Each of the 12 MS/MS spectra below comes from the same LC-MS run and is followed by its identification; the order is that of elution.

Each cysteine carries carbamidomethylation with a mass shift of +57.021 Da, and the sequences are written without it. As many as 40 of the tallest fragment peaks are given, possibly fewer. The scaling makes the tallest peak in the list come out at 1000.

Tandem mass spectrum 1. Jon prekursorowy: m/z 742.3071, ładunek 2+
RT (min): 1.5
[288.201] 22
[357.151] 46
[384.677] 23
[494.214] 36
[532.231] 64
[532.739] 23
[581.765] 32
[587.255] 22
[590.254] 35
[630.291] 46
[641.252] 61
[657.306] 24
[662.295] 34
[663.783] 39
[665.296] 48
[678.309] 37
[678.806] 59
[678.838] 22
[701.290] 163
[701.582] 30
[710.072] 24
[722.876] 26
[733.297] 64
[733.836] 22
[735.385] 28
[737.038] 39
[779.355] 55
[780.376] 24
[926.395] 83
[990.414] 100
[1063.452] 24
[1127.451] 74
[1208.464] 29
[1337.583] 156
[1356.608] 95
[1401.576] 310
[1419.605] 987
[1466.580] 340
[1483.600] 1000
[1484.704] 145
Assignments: 990.414 = y7, 1127.451 = y8, 662.295 = y10++, 494.214 = b4, 641.252 = b5, 1208.464 = b9, 678.309 = y5-H2O, 630.291 = y10-CH4SO++, 733.297 = p-H2O++
Candidate peptides:
1. CPVHM(ox)M(ox)YQETR	probable
PTMs: oxidation on M5 and oxidation on M6
Molecular formula: C60H94N18O20S3
Intensity explained: 11%
Bonds covered: 5 of 10
Neutral mass: 1482.600 Da

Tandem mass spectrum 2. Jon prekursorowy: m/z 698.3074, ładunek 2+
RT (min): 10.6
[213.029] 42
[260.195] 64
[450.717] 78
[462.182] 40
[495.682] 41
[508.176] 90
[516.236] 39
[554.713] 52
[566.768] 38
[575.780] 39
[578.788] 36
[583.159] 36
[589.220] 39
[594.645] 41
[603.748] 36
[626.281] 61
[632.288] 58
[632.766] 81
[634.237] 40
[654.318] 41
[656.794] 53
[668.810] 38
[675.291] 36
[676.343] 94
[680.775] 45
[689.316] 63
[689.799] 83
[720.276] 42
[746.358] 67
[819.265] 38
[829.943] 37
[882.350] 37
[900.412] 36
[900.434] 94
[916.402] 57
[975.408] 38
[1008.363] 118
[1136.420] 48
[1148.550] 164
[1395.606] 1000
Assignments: 260.195 = y2, 676.343 = y5, 900.434 = y7, 450.717 = y7++, 1148.550 = y9, 720.276 = b6, 1008.363 = b8, 1136.420 = b9, 632.766 = b10++, 495.682 = b8-H2O++, 689.799 = p-NH3++, 1395.606 = p
Candidate peptides:
1. SCTFHSCQQKI	confident
PTMs: only the fixed ones
Molecular formula: C57H90N18O19S2
Intensity explained: 60%
Bonds covered: 6 of 10
Neutral mass: 1394.600 Da

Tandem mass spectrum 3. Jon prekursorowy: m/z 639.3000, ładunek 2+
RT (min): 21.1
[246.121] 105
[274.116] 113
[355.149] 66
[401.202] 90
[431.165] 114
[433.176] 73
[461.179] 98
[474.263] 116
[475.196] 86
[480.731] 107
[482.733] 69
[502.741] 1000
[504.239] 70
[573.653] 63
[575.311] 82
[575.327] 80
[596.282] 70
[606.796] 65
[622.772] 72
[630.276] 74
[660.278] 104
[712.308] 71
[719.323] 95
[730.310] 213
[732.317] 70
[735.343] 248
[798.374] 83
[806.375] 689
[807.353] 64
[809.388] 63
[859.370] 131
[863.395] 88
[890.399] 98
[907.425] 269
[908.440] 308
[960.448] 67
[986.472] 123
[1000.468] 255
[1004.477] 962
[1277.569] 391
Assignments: 474.263 = y4, 575.311 = y5, 735.343 = y6, 806.375 = y7, 907.425 = y8, 1004.477 = y9, 502.741 = y9++, 274.116 = b2, 890.399 = y8-NH3, 986.472 = y9-H2O, 246.121 = a2, 461.179 = CTAQ internal
Candidate peptides:
1. SWPTACTAQQK	confident
PTMs: only the fixed ones
Molecular formula: C54H84N16O18S
Intensity explained: 56%
Bonds covered: 6 of 10
Neutral mass: 1276.585 Da

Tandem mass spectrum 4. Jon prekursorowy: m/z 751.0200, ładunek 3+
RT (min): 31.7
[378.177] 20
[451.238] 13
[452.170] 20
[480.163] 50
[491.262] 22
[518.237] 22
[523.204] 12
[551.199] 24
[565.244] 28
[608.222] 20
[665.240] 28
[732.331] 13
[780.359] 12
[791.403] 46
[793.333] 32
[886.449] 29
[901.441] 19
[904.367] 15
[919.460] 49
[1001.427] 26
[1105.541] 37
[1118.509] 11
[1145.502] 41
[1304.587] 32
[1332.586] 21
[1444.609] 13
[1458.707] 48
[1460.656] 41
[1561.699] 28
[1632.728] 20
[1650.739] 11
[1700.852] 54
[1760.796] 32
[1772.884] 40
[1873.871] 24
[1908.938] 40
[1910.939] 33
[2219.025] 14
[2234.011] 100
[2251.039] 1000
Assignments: 378.177 = y3, 491.262 = y4, 791.403 = y7, 919.460 = y8, 1105.541 = y9, 1458.707 = y12, 1700.852 = y15, 886.449 = y16++, 1908.938 = y17, 480.163 = b4, 551.199 = b5, 608.222 = b6, 665.240 = b7, 793.333 = b8, 1332.586 = b12, 1460.656 = b13, 1561.699 = b14, 1632.728 = b15, 1760.796 = b16, 1873.871 = b17, 901.441 = y8-H2O, 1001.427 = b10-NH3, 565.244 = b11-NH3++, 452.170 = a4, 523.204 = a5, 1304.587 = a12, 2251.039 = p
Candidate peptides:
1. (pyro)-QCAHAGGKPQQWQTAQLCAK	confident
PTMs: cyclisation to pyroglutamate on the N-terminus
Molecular formula: C95H147N31O29S2
Intensity explained: 84%
Bonds covered: 13 of 19
Neutral mass: 2250.038 Da

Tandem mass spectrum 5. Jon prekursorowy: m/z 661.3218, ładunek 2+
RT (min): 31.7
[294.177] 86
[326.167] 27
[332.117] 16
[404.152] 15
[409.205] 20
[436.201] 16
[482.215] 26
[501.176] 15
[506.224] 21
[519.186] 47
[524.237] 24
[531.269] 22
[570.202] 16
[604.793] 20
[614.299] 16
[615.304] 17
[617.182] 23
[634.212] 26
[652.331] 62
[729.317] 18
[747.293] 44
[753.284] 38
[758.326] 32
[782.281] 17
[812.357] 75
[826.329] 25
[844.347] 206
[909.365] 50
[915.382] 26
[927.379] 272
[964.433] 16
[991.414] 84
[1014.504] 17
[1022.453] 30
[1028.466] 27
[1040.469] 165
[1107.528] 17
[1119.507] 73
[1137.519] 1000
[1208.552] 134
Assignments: 294.177 = y2, 409.205 = y3, 524.237 = y4, 652.331 = y5, 812.357 = y6, 927.379 = y7, 1040.469 = y8, 1137.519 = y9, 1208.552 = y10, 604.793 = y10++, 1028.466 = b9, 506.224 = y4-H2O, 909.365 = y7-H2O, 1022.453 = y8-H2O, 1119.507 = y9-H2O, 326.167 = PID internal, 519.186 = DCKD internal, 729.317 = PIDCKD internal
Candidate peptides:
1. LAPIDCKDDFK	confident
PTMs: only the fixed ones
Molecular formula: C58H92N14O19S
Intensity explained: 75%
Bonds covered: 9 of 10
Neutral mass: 1320.629 Da

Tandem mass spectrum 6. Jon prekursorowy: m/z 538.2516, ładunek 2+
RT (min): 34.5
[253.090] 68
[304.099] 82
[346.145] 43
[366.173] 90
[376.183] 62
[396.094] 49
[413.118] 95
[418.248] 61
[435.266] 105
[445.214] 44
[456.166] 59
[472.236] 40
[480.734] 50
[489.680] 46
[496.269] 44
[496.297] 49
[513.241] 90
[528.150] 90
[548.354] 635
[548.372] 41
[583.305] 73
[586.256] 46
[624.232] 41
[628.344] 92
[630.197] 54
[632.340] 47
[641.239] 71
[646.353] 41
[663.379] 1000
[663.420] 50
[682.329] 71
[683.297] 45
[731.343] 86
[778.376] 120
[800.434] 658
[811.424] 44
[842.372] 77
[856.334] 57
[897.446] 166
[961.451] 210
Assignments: 435.266 = y3, 548.354 = y4, 663.379 = y5, 800.434 = y6, 480.734 = y7++, 413.118 = b3, 528.150 = b4, 641.239 = b5, 418.248 = y3-NH3, 646.353 = y5-NH3, 253.090 = HD internal, 366.173 = HDL internal, 376.183 = DLF internal, 513.241 = HDLF internal
Candidate peptides:
1. DCHDLFIR	confident
PTMs: only the fixed ones
Molecular formula: C46H70N14O14S
Intensity explained: 64%
Bonds covered: 5 of 7
Neutral mass: 1074.489 Da

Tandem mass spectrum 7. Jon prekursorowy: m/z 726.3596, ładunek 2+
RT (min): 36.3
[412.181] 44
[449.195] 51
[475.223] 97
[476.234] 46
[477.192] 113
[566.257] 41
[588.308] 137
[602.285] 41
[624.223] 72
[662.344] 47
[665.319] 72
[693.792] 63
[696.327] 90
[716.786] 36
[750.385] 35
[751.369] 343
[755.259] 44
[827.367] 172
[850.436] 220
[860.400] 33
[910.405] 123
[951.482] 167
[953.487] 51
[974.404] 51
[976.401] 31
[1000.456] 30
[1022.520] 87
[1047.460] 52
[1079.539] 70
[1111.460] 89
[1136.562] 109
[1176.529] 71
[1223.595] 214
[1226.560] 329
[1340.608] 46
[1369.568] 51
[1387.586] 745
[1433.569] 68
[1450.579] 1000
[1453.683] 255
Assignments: 475.223 = y4, 588.308 = y5, 751.369 = y6, 850.436 = y7, 951.482 = y8, 1022.520 = y9, 1079.539 = y10, 1136.562 = y11, 1223.595 = y12, 412.181 = b5-H2O
Candidate peptides:
1. EVSGGATVYLGQDR	confident
PTMs: none
Molecular formula: C61H98N18O23
Intensity explained: 27%
Bonds covered: 9 of 13
Neutral mass: 1450.705 Da

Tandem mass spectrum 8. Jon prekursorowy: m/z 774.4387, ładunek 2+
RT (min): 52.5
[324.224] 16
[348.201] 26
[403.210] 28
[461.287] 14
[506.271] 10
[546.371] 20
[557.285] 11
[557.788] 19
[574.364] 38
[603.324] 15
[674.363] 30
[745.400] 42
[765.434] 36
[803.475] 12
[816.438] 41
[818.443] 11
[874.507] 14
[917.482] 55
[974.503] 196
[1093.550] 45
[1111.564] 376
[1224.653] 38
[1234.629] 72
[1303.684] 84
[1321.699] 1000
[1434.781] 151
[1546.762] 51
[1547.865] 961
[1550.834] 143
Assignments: 403.210 = y3, 603.324 = y5, 674.363 = y6, 745.400 = y7, 816.438 = y8, 917.482 = y9, 974.503 = y10, 1111.564 = y11, 1224.653 = y12, 1321.699 = y13, 1434.781 = y14, 324.224 = b3, 574.364 = b5, 803.475 = b8, 874.507 = b9, 1093.550 = y11-H2O, 1303.684 = y13-H2O, 546.371 = a5, 765.434 = p-H2O++, 1547.865 = p, 348.201 = PIH internal, 461.287 = LPIH internal, 506.271 = PIHGT internal
Candidate peptides:
1. ILPIHGTAAASLPMR	confident
PTMs: none
Molecular formula: C69H118N20O18S
Intensity explained: 91%
Bonds covered: 11 of 14
Neutral mass: 1546.863 Da

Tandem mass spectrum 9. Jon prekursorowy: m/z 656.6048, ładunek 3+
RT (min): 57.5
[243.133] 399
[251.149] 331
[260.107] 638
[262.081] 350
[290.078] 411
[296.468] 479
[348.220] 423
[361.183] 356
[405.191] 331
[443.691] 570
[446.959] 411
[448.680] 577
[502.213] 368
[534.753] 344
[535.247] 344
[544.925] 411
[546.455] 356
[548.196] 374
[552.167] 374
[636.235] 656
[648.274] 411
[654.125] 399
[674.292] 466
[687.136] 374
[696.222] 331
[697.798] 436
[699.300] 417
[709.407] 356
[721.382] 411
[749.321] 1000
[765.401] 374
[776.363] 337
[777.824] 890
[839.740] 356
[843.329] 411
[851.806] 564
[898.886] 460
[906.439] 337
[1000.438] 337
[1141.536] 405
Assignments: 361.183 = y3, 636.235 = y5, 749.321 = y6, 443.691 = y7++, 1000.438 = y8, 674.292 = b6
Candidate peptides:
1. DGLECVMYNHLCDGER	probable
PTMs: only the fixed ones
Molecular formula: C79H122N24O29S3
Intensity explained: 19%
Bonds covered: 6 of 15
Neutral mass: 1966.793 Da

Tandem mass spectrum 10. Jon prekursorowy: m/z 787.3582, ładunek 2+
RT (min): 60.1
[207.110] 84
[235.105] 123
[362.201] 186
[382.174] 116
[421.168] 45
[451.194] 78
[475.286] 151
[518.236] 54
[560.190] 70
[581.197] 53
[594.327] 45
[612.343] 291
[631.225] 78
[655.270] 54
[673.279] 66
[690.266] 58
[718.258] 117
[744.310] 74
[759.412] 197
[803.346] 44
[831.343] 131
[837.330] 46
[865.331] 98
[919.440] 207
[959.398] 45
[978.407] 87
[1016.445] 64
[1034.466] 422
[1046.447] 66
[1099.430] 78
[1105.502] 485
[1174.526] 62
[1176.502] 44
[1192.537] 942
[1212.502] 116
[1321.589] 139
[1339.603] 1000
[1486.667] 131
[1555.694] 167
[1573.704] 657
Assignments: 362.201 = y3, 475.286 = y4, 612.343 = y5, 759.412 = y6, 919.440 = y7, 1034.466 = y8, 1105.502 = y9, 1192.537 = y10, 1339.603 = y11, 1486.667 = y12, 235.105 = b2, 382.174 = b3, 655.270 = b6, 1099.430 = b9, 1212.502 = b10, 594.327 = y5-H2O, 1174.526 = y10-H2O, 1321.589 = y11-H2O, 451.194 = b4-H2O, 207.110 = a2, 1573.704 = p, 421.168 = FSAD internal, 560.190 = DCFH internal
Candidate peptides:
1. SFFSADCFHLSQK	confident
PTMs: only the fixed ones
Molecular formula: C71H100N18O21S
Intensity explained: 81%
Bonds covered: 10 of 12
Neutral mass: 1572.702 Da

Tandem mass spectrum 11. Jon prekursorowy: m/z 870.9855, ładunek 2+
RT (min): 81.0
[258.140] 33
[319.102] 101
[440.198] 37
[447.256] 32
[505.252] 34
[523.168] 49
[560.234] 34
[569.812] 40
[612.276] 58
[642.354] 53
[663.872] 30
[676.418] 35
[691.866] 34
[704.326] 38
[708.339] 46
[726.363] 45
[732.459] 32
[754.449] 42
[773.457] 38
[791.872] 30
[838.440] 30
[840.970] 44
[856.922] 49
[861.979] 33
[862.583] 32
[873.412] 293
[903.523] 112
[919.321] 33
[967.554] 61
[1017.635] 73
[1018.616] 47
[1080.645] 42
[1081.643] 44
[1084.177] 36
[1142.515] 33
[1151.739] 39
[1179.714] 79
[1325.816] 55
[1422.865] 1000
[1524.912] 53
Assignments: 732.459 = y6, 903.523 = y8, 1325.816 = y12, 1422.865 = y13, 319.102 = b3, 612.276 = b6, 838.440 = b8, 861.979 = p-H2O++, 447.256 = GYIL internal
Candidate peptides:
1. CGTPPVLINGYILVPK	probable
PTMs: only the fixed ones
Molecular formula: C81H133N19O21S
Intensity explained: 48%
Bonds covered: 5 of 15
Neutral mass: 1739.956 Da

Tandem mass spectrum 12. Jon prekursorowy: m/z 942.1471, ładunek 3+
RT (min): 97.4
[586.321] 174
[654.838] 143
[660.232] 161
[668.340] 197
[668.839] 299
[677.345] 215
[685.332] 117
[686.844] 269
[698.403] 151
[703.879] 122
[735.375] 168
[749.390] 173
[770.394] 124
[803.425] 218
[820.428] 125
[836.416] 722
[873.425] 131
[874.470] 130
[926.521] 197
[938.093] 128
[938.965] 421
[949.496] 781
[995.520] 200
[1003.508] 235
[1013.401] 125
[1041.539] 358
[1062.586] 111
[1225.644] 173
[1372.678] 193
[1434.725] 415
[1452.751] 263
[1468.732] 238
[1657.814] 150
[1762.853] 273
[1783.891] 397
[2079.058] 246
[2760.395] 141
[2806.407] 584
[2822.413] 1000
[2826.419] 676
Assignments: 586.321 = y4, 749.390 = y5, 836.416 = y6, 949.496 = y7, 1062.586 = y8, 1225.644 = y9, 1372.678 = y10, 686.844 = y10++, 1783.891 = y14, 698.403 = b6, 926.521 = b8, 1041.539 = b9, 677.345 = b12++, 1452.751 = b13, 1762.853 = b15, 668.340 = b12-H2O++, 668.839 = b12-NH3++
Candidate peptides:
1. IDKLVEDLDPNTVM(ox)YLISYIYYK	confident
PTMs: oxidation on M14
Molecular formula: C132H202N26O40S
Intensity explained: 45%
Bonds covered: 11 of 22
Neutral mass: 2823.419 Da

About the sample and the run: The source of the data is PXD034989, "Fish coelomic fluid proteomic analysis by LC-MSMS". The study characterises the proteome of rainbow trout coelomic fluid and looks for proteins that explain why salmonid eggs stay viable after ovulation. Coelomic fluid from three salmonid species was compared with ovarian fluid from non-salmonid fishes. Rainbow trout coelomic fluid was also fractionated by gel filtration and anion exchange, and the fractions that preserved egg viability were analysed. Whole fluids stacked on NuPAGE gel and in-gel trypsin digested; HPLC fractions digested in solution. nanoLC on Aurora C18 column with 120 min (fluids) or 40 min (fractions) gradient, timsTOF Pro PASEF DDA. Proteins were subjected to digestion with trypsin. These spectra were measured on timsTOF Pro.